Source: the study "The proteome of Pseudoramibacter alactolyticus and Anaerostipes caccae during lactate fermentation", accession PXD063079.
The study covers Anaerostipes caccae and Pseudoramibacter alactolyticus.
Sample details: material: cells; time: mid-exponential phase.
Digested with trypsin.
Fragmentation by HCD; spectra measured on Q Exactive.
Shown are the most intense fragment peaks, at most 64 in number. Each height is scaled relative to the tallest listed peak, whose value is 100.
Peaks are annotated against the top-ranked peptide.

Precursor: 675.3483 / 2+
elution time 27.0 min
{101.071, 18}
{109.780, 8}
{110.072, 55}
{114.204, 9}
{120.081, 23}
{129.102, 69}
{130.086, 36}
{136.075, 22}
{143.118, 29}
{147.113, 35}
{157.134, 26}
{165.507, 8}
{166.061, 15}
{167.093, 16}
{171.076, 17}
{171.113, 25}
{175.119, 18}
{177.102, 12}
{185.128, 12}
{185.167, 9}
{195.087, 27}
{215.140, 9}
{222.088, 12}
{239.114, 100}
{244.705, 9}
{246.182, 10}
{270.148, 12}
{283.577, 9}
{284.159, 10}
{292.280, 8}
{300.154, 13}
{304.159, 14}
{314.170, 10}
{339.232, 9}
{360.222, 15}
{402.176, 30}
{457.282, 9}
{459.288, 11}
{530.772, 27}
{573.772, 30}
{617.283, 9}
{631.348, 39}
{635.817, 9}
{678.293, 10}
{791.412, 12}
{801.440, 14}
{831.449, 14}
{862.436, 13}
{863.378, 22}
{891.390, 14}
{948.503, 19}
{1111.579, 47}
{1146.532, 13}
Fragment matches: {"147.11": "y_1", "246.18": "y_2", "360.22": "y_3", "459.29": "y_4", "801.44": "y_7", "948.50": "y_8", "1111.58": "y_9", "239.11": "b_2", "402.18": "b_3", "678.29": "b_5", "891.39": "b_7", "129.10": "y_1-H2O", "130.09": "y_1-NH3", "110.07": "H immonium", "120.08": "F immonium", "136.08": "Y immonium"}
Candidates:
1. THYFENVVNVK (99%)
Molecular formula: C62H92N16O18
Calculated mass: 1348.6776 Da
Mass error: +3.3 ppm
Share of listed intensity explained: 48%
Cleavages seen: 8 of 10
Taxon: Anaerostipes caccae
Precursor neutral mass: 1348.682 Da